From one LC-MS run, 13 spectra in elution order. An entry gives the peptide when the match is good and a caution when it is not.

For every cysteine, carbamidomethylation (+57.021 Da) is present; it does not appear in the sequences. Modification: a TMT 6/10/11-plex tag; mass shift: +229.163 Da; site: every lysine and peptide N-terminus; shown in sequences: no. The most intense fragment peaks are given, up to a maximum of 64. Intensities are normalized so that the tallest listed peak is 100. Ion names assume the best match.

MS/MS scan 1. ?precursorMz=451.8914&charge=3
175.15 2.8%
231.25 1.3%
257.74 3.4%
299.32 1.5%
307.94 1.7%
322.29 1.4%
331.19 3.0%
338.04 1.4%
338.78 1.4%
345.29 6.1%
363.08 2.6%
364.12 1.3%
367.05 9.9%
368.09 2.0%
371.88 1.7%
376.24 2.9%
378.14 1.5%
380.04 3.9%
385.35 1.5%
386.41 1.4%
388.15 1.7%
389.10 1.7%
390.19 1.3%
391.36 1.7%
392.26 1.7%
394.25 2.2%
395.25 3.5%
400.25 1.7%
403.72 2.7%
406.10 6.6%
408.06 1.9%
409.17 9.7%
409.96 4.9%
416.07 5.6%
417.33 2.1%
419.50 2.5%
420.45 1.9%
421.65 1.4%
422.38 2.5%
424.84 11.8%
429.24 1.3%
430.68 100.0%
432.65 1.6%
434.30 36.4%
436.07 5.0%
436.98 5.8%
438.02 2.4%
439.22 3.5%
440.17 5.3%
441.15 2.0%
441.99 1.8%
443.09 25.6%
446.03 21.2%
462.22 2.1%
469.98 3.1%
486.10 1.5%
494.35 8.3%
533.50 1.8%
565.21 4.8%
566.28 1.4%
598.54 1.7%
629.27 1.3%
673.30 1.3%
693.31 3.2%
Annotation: 434.30 = y3-NH3, 443.09 = b5-H2O 2+, 446.03 = parent-H2O 3+, 367.05 = b1, 494.35 = y7 2+, 565.21 = y4, 395.25 = b4 2+, 693.31 = y5, 175.15 = y1, 368.09 = b1 isotope, 566.28 = y4 isotope
ID: HM[+15.9949]M[+15.9949]QNYLR - strong
Chemical formula: C54[13C]4H93N16[15N]O16S2
Mass error: -0.6 ppm
From protein: Sorting nexin-33 (SNX33, Q8WV41)
Taxon: Homo sapiens
Order taken from the database: N5-L7

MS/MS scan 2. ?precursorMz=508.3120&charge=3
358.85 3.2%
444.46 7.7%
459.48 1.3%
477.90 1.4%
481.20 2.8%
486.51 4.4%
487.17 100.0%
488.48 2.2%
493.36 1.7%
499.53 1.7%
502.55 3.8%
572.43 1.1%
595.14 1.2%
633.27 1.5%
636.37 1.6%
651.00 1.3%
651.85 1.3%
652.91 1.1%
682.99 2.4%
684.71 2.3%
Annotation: 444.46 = b4 2+, 502.55 = parent-H2O 3+
ID: KQGDLM[+15.9949]K - weak

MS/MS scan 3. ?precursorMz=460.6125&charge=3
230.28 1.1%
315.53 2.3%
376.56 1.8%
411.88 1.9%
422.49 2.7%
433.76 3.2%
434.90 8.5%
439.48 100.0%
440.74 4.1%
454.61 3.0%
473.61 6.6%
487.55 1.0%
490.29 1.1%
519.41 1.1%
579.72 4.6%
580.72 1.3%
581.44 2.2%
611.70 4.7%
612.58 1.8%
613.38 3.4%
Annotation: 473.61 = y2, 611.70 = y3-H2O, 454.61 = b5 2+, 612.58 = y3-H2O isotope
ID: IM[+15.9949]FNRPK - strong
Chemical formula: C57[13C]8H108N14[15N]2O14S
Mass error: -0.3 ppm
From protein: Enoyl-CoA delta isomerase 2 (ECI2, O75521)
Taxon: Homo sapiens
Order taken from the database: I1-R5, P6-K7

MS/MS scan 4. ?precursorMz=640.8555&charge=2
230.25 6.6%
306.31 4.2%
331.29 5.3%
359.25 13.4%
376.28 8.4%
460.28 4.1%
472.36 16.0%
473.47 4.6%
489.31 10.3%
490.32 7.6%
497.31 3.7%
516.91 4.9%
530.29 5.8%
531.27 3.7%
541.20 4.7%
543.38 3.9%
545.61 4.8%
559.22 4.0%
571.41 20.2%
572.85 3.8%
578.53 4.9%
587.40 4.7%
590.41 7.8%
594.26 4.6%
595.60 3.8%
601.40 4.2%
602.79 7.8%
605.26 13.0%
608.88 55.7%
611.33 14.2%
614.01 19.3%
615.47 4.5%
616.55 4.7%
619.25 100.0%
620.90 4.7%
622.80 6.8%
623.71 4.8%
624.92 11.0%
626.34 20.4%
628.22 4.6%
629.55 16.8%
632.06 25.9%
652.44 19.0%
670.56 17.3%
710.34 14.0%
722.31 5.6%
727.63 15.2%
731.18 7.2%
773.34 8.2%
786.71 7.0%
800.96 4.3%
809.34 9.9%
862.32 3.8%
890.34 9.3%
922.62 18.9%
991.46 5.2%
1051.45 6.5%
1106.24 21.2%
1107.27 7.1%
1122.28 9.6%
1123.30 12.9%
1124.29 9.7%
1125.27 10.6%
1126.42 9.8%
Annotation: 632.06 = parent-H2O 2+, 571.41 = b3, 652.44 = b4-H2O, 922.62 = y8, 670.56 = b4, 472.36 = b2, 727.63 = b5, 611.33 = y5, 710.34 = y6, 359.25 = b1, 809.34 = y7, 890.34 = b6, 331.29 = a1, 991.46 = b7, 594.26 = y5-NH3, 473.47 = b2 isotope, 306.31 = y5 2+, 543.38 = a3
ID: ELVVGYTDR - very strong
Chemical formula: C54[13C]4H94N13[15N]O18
Mass error: -0.8 ppm
From protein: KICSTOR complex protein ITFG2 (ITFG2, Q969R8)
Taxon: Homo sapiens
Order taken from the database: D8-R9

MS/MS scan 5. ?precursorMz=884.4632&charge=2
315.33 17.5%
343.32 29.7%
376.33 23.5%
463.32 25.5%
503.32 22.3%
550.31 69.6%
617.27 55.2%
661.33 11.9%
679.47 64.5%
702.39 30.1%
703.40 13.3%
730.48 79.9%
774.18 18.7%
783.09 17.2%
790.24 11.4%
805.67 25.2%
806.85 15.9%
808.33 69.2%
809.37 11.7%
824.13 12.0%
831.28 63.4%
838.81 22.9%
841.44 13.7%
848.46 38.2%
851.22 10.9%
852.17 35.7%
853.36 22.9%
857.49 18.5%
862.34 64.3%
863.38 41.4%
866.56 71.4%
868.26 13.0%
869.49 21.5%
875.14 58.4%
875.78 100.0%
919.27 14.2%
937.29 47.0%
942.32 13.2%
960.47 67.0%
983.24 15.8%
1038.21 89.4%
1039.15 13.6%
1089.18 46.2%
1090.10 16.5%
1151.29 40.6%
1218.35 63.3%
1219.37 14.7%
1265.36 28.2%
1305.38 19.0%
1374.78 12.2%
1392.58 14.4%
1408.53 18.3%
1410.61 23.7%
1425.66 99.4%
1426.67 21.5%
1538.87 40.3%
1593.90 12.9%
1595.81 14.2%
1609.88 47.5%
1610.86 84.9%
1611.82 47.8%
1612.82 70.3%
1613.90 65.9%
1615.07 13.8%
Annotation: 875.78 = parent-H2O 2+, 1425.66 = y10, 1038.21 = y7, 730.48 = b4, 550.31 = y3, 808.33 = y5, 960.47 = b6, 679.47 = y4, 831.28 = b5, 1218.35 = b8, 617.27 = b3, 937.29 = y6, 1151.29 = y8, 343.32 = b1, 1265.36 = y9, 463.32 = y2, 376.33 = y1, 503.32 = b2, 1426.67 = y10 isotope, 1305.38 = b9, 1408.53 = y10-NH3, 315.33 = a1, 1219.37 = b8 isotope, 1392.58 = b10, 1039.15 = y7 isotope, 942.32 = b6-H2O, 661.33 = y4-H2O, 809.37 = y5 isotope, 790.24 = y5-H2O
ID: ICNLTEEESSK - very strong
Chemical formula: C68[13C]8H128N16[15N]2O27S
Mass error: -0.4 ppm
From protein: Ubiquitin carboxyl-terminal hydrolase 34 (USP34, Q70CQ2)
Taxon: Homo sapiens
Order taken from the database: none

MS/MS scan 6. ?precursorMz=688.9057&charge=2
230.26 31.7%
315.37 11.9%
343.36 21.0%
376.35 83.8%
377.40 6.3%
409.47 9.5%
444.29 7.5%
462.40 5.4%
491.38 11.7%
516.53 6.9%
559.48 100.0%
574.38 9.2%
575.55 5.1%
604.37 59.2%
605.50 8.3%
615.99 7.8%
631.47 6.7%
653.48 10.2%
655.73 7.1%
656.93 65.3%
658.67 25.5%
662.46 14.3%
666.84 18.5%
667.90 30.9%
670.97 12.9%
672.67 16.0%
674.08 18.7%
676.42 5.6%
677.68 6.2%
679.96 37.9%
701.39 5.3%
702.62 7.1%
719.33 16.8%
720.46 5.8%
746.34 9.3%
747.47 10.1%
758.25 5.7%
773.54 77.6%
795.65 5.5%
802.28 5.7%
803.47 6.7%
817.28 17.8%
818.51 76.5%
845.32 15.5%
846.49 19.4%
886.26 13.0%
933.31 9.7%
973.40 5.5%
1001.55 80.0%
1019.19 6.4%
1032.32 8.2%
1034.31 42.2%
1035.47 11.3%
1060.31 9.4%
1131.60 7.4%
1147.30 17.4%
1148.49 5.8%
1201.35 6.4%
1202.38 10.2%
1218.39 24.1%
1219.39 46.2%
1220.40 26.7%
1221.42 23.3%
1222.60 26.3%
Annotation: 559.48 = b3, 376.35 = y1, 1001.55 = b7, 773.54 = b5, 818.51 = y5, 604.37 = y3, 1034.31 = y7, 679.96 = parent-H2O 2+, 658.67 = b4, 343.36 = b1, 719.33 = y4, 315.37 = a1, 491.38 = y2, 1035.47 = y7 isotope, 933.31 = y6, 605.50 = y3 isotope, 444.29 = b2, 702.62 = y4-NH3, 377.40 = y1 isotope, 720.46 = y4 isotope, 701.39 = y4-H2O
ID: ITDVDIDK - very strong
Chemical formula: C55[13C]8H107N11[15N]2O20
Mass error: +0.3 ppm
From protein: Mediator of RNA polymerase II transcription subunit 16 (MED16, Q9Y2X0)
Taxon: Homo sapiens
Order taken from the database: none

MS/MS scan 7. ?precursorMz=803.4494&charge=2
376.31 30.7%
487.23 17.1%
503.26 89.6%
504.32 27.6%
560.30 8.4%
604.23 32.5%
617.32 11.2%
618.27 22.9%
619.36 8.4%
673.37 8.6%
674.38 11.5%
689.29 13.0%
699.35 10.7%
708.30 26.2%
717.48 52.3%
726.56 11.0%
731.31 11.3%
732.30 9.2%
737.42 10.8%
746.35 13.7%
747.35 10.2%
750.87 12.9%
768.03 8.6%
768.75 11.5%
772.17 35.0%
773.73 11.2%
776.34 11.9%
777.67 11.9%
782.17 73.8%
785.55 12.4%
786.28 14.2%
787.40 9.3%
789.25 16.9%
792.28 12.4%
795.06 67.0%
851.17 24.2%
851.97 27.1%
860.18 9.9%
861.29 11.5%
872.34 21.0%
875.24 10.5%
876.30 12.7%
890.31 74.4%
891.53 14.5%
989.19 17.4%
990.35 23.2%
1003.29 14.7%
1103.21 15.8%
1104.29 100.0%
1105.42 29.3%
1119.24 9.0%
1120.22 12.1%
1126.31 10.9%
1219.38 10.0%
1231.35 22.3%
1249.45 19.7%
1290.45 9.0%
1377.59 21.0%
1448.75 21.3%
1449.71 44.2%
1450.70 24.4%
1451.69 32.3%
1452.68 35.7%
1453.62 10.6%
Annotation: 376.31 = y1, 618.27 = b3, 487.23 = b2, 746.35 = y4, 731.31 = b4, 617.32 = y3, 560.30 = y7 2+, 619.36 = b3 isotope
ID: QEMIEELQK - strong
Chemical formula: C64[13C]8H122N14[15N]2O22S
Mass error: -0.4 ppm
From protein: General transcription and DNA repair factor IIH helicase/translocase subunit XPB (ERCC3, P19447)
Taxon: Homo sapiens
Order taken from the database: Q1-E2, L7-Q8

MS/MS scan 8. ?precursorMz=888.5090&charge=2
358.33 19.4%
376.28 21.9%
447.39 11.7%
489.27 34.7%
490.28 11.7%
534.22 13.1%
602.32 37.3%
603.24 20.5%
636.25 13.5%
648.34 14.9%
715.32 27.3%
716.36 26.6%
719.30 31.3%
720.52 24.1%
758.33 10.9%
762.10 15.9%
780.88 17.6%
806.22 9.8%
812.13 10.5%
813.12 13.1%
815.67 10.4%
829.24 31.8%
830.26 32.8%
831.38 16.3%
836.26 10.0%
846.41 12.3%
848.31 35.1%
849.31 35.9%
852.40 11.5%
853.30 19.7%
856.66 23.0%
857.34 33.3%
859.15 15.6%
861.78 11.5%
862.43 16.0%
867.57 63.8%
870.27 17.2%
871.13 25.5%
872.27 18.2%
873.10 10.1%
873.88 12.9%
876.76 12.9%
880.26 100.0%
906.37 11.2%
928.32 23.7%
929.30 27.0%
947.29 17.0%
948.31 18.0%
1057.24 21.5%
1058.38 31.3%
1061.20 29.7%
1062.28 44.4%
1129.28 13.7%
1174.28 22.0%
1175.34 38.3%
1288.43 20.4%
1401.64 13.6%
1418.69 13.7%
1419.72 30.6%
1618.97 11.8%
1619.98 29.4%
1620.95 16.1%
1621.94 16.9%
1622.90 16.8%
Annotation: 880.26 = parent-NH3 2+, 602.32 = b3, 848.31 = y6, 489.27 = b2, 829.24 = b5, 719.30 = y5, 1061.20 = y8, 715.32 = b4, 929.30 = y7-H2O, 928.32 = b6, 1174.28 = y9, 376.28 = y1, 358.33 = b1 or y1-H2O, 947.29 = y7, 648.34 = y4, 1418.69 = y11, 1401.64 = y11-NH3, 534.22 = y3, 447.39 = y2, 490.28 = b2 isotope, 812.13 = b5-NH3
ID: QMLLNVEANSAK - very strong
Chemical formula: C71[13C]8H136N18[15N]2O23S
Mass error: +1.0 ppm
From protein: Fibronectin type III and SPRY domain-containing protein 1 (FSD1, Q9BTV5)
Taxon: Homo sapiens
Order taken from the database: none

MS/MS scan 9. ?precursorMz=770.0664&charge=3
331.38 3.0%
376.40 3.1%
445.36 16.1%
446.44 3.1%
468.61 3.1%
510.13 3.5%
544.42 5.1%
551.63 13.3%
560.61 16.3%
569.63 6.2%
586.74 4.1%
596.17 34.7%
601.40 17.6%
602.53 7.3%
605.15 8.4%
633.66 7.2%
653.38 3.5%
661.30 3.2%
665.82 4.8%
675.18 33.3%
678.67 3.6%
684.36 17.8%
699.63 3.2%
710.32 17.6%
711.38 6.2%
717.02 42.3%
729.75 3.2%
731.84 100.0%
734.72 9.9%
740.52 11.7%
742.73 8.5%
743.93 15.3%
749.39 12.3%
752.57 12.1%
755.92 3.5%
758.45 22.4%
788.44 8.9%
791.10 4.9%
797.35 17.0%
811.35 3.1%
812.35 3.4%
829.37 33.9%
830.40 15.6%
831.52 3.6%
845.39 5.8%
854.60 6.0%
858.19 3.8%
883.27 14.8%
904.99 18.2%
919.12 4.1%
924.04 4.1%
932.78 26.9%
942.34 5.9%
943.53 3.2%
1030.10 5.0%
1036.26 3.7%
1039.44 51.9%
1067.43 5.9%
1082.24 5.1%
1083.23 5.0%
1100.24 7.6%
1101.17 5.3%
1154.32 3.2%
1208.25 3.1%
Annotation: 1039.44 = b18 2+, 829.37 = y8, 675.18 = b11-H2O 2+, 932.78 = b16 2+, 601.40 = y6, 710.32 = b4, 797.35 = b13 2+, 445.36 = y4, 830.40 = y8 isotope, 883.27 = b15 2+, 740.52 = b12 2+, 602.53 = y6 isotope, 711.38 = b4 isotope, 854.60 = b14 2+, 544.42 = y5, 446.44 = y4 isotope, 331.38 = y3
ID: M[+15.9949]VSM[+15.9949]PQTTAGTILDGVNVGR - very strong
Chemical formula: C93[13C]4H167N26[15N]O33S2
Mass error: +0.4 ppm
From protein: Supervillin (SVIL, O95425)
Taxon: Homo sapiens
Order taken from the database: M1-M4, P5-I12, G19-R20

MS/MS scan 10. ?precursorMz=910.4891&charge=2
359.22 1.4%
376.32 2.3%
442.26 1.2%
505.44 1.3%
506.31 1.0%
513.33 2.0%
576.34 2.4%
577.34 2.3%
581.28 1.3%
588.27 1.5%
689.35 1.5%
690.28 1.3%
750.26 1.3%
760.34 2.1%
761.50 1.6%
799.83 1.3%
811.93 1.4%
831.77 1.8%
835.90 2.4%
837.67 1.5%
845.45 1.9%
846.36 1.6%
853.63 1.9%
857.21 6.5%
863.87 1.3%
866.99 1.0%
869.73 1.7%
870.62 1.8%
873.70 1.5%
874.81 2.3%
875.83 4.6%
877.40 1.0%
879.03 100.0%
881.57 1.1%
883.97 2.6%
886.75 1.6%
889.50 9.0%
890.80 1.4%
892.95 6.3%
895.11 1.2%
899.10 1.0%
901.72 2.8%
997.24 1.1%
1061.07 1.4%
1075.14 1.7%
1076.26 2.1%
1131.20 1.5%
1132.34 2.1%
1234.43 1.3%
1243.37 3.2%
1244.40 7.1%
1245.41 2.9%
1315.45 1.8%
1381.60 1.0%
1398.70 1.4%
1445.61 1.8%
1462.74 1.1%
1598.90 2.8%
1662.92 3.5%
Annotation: 889.50 = y6, 1244.40 = b9, 1245.41 = b9 isotope, 576.34 = y3, 376.32 = y1, 760.34 = y5
ID: EM[+15.9949]APAWEALAEK - strong
Chemical formula: C76[13C]8H132N16[15N]2O24S
Mass error: +2.5 ppm
From protein: Protein disulfide-isomerase A2 (PDIA2, Q13087)
Taxon: Homo sapiens
Order taken from the database: E1-W6, A8-L9, A10-E11

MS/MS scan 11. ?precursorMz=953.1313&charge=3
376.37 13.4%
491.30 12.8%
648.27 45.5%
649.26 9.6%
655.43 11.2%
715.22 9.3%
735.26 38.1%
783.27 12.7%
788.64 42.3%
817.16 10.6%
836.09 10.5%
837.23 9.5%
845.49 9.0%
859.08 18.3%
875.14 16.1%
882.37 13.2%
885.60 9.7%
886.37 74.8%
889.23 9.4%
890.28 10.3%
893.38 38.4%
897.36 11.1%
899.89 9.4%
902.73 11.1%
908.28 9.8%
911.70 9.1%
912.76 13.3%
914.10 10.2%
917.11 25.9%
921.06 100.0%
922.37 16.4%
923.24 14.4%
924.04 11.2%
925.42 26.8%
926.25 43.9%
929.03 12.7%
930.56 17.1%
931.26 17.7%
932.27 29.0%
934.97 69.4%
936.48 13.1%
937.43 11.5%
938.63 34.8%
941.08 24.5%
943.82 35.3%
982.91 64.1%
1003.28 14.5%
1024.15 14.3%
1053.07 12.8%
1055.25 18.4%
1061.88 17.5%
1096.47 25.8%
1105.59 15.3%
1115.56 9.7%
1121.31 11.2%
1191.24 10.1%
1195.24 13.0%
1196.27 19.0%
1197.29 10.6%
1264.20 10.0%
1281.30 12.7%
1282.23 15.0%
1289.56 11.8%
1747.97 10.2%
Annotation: 982.91 = b19 2+, 648.27 = y6, 788.64 = b15 2+, 893.38 = y9, 735.26 = y7, 1096.47 = b22-H2O 2+, 1061.88 = b21 2+, 1105.59 = b22 2+, 1195.24 = y12, 1053.07 = b21-H2O 2+, 783.27 = b7, 1289.56 = b12, 655.43 = b5, 897.36 = b8, 836.09 = y8, 649.26 = y6 isotope
ID: AAGLLGANSASFSQASGNMGTSPSSMAR - strong
Chemical formula: C114[13C]4H194N35[15N]O42S2
Mass error: +0.8 ppm
From protein: Decreased expression in renal and prostate cancer protein (DERPC, P0CG12)
Taxon: Homo sapiens
Order taken from the database: A1-L5, G6-A7, S9-F12, S13-A15, G17-M19, P23-R28

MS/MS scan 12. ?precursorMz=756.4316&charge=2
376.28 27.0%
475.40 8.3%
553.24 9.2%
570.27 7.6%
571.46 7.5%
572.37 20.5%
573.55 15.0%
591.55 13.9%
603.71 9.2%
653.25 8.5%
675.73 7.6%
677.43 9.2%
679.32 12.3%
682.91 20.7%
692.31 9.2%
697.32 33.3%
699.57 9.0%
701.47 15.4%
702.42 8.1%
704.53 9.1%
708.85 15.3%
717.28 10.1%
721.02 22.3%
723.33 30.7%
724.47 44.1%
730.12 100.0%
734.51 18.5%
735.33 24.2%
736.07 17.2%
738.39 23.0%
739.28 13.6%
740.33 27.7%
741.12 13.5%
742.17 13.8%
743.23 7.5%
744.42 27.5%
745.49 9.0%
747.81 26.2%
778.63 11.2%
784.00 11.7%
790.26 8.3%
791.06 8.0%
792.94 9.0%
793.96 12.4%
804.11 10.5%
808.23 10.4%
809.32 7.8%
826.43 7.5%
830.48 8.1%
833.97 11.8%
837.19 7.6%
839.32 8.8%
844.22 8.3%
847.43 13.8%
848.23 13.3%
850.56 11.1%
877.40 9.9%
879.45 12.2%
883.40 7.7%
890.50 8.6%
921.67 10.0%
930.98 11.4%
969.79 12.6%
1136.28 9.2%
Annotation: 376.28 = y1, 591.55 = b3 or y8 2+, 679.32 = y4, 808.23 = y5, 921.67 = y6, 704.53 = b4, 890.50 = b6
ID: TFLIEGMDK - strong
Chemical formula: C63[13C]8H116N12[15N]2O19S
Mass error: +1.0 ppm
From protein: UDP-glucose:glycoprotein glucosyltransferase 2 (UGGT2, Q9NYU1)
Taxon: Homo sapiens
Order taken from the database: T1-L3, M7-D8

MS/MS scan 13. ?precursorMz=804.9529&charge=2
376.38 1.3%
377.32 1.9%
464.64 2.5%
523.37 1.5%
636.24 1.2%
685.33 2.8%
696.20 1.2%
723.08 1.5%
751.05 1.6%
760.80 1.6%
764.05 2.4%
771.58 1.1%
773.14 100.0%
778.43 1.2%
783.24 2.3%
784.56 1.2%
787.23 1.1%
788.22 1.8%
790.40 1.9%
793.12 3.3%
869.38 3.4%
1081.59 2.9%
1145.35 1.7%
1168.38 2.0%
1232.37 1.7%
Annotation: 793.12 = a5
ID: FSPLM[+15.9949]TAAVLGTR - strong
Chemical formula: C69[13C]4H122N17[15N]O20S
Mass error: +0.3 ppm
From protein: Pyridoxal-dependent decarboxylase domain-containing protein 1 (PDXDC1, Q6P996)
Taxon: Homo sapiens
Order taken from the database: F1-R13

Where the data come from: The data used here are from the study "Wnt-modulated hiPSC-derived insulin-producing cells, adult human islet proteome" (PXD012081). Sample origin: Homo sapiens. Conditions of this sample: run type: fraction series; material: hiPSC-derived pancreatic endocrine cells and adult pancreatic islets (mixed in TMT pool); extract: basic pH reversed-phase peptide fraction. Enzymatic digestion was performed using trypsin. How were the spectra acquired? On Orbitrap Fusion, using CID. Fragments were measured at unit resolution, so match them within 0.5 m/z.